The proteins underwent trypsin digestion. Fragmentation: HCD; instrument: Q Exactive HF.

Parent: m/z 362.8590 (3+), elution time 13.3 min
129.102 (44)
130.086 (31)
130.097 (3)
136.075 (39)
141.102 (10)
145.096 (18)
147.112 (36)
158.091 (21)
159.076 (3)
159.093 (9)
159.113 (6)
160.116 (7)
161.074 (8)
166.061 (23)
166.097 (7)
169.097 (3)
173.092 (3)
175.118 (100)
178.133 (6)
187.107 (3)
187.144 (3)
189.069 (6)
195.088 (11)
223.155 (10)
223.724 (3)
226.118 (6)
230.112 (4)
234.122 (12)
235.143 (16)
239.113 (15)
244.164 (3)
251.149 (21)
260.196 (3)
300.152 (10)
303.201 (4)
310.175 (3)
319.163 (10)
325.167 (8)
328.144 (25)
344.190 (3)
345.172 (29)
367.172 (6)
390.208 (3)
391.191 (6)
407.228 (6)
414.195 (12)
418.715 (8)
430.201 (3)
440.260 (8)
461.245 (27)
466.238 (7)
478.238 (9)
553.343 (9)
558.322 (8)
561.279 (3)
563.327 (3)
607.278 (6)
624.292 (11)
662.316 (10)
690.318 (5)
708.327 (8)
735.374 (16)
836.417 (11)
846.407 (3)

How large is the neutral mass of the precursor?
The expression (m/z − 1.00728) × 3 evaluates to 1085.555 Da.

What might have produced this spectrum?
IHTGDRPYK
Chance of being right: 0.99

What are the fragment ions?
147.112 = y1, 310.175 = y2, 407.228 = y3, 563.327 = y4, 735.374 = y6, 836.417 = y7, 418.715 = y7++, 325.167 = y8+++, 251.149 = b2, 129.102 = y1-H2O, 130.086 = y1-NH3, 478.238 = y8-H2O++, 223.155 = a2, 430.201 = internal TGDR, 136.075 = immonium Y